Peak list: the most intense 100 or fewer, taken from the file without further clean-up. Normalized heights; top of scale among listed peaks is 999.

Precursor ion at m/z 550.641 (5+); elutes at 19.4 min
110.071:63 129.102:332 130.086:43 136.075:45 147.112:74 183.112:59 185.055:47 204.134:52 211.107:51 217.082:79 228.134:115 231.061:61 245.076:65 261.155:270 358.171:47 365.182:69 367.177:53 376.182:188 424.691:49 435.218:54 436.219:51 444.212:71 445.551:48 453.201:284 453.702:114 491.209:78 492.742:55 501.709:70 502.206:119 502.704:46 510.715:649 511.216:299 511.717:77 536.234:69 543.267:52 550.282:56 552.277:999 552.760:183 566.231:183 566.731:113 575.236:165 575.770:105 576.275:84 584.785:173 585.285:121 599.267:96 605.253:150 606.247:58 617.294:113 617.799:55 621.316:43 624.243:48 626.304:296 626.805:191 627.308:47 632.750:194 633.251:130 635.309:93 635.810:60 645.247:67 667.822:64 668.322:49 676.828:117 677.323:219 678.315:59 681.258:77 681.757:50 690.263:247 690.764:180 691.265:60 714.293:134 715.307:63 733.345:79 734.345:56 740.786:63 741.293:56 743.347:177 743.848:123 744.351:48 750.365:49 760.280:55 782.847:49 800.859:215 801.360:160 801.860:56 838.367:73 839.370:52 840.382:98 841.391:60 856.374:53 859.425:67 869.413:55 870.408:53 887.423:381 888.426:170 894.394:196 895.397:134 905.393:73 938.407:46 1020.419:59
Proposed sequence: KYDEITHPPSTTDDEN[Deamidated]GDKNDN[Deamidated]GGK (99%)
Elemental formula: C112H169N31O50
Explained intensity: 70%
Bond coverage: 19 of 24
Species: Saccharomyces cerevisiae
Observed mass: 2748.169 Da
Order taken from the database: K1-E4, I5-T6, P9-S10
Peaks accounted for: 510.715 = y10++, 887.423 = b7, 129.102 = y1-H2O, 511.216 = y10++ M+1, 626.304 = b11-H2O++, 453.201 = y9++, 261.155 = y3, 690.263 = y13++, 677.323 = b12-NH3++, 800.859 = b14++, 632.750 = y12++, 626.805 = b11-H2O++ M+1, 376.182 = y4, 566.231 = y11-H2O++, 690.764 = y13++ M+1, 743.347 = b13++, 584.785 = b10++, 888.426 = b7 M+1, 575.236 = y11++, 801.360 = b14++ M+1, 605.253 = y6, 633.251 = y12++ M+1, 743.848 = b13++ M+1, 585.285 = b10++ M+1, 502.206 = y10-NH3++, 676.828 = b12-H2O++, 453.702 = y9++ M+1, 566.731 = y11-H2O++ M+1, 599.267 = internal-PPSTTD, 635.309 = b11++, 217.082 = internal-TD, 733.345 = y7, 491.209 = y5, 681.258 = y13-H2O++, 511.717 = y10++ M+2, 147.112 = y1, 905.393 = y9, 444.212 = b7++, 501.709 = y10-H2O++, 536.234 = b4, 859.425 = a7, 245.076 = internal-DE, 740.786 = y14++, 110.071 = imm. H, 231.061 = internal-DD, 691.265 = y13++ M+2, 635.810 = b11++ M+1, 1020.419 = y10, 741.293 = y14++ M+1, 801.860 = b14++ M+2, 734.345 = y7 M+1, 869.413 = b7-H2O, 492.742 = b8++, 856.374 = b15-H2O++, 367.177 = y7++, 204.134 = y2, 681.757 = y13-H2O++ M+1, 750.365 = b6, 424.691 = y8++, 744.351 = b13++ M+2, 627.308 = b11-H2O++ M+2, 358.171 = y7-H2O++, 502.704 = y10-NH3++ M+1, 136.075 = imm. Y, 130.086 = y1-NH3

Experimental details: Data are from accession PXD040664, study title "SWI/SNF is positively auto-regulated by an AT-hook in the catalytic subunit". Sample origin: Saccharomyces cerevisiae. The study examines how the AT-hook in the catalytic subunit Snf2 regulates yeast SWI/SNF chromatin remodeling activity. Here, purified yeast SWI/SNF bound to nucleosomes was chemically crosslinked and analysed by crosslinking mass spectrometry to map contacts of the AT-hook with the SnAC and ATPase domains and with histones. Sample details: material: purified SWI/SNF complex bound to nucleosomes; treatment: BS3 crosslinking; dose: 115 uM BS3; time: 2 h crosslinking. Protease used: trypsin. Spectra from LTQ Orbitrap Elite, fragmentation method HCD.